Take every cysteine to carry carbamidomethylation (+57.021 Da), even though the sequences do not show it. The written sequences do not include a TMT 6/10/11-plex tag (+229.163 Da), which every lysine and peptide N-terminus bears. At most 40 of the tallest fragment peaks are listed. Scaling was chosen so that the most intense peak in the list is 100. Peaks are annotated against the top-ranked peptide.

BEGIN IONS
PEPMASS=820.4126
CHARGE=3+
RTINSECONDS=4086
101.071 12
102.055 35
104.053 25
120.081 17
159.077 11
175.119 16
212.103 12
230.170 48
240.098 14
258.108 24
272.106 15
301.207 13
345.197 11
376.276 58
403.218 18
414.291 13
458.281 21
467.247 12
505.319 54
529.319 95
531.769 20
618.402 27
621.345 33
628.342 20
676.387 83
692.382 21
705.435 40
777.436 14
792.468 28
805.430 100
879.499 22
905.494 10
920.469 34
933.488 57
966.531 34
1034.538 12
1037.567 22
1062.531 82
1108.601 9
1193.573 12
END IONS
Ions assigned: 101.071 = immonium Q; 102.055 = immonium E; 104.053 = immonium M; 120.081 = immonium F; 159.077 = int GT; 230.170 = tag ion; 240.098 = int EQ-H2O; 258.108 = int EQ; 301.207 = b1; 376.276 = y1; 414.291 = b2; 505.319 = y2; 529.319 = b3; 618.402 = y3; 676.387 = b4; 705.435 = y4; 777.436 = a5; 792.468 = y5; 805.430 = b5; 879.499 = y6; 905.494 = a6; 933.488 = b6; 966.531 = y7; 1034.538 = a7; 1037.567 = y8; 1062.531 = b7; 1108.601 = y9; 1193.573 = b8
Putative IDs:
* ALDFEQEMGTAASSSSLEK | 0.99
Modifications: only the fixed ones | Chemical formula: C99[13C]8H173N23[15N]2O38S | Calculated monoisotopic mass: 2458.2303 Da | Share of listed intensity explained: 81% | Backbone bonds with an ion: 17 of 18 | Neutral mass: 2458.216 Da | Cleavage: one end was not made by the enzyme

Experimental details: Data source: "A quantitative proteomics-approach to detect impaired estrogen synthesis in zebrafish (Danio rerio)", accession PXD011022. Species: Danio rerio. Proteins were digested with trypsin. Instrument: Q Exactive.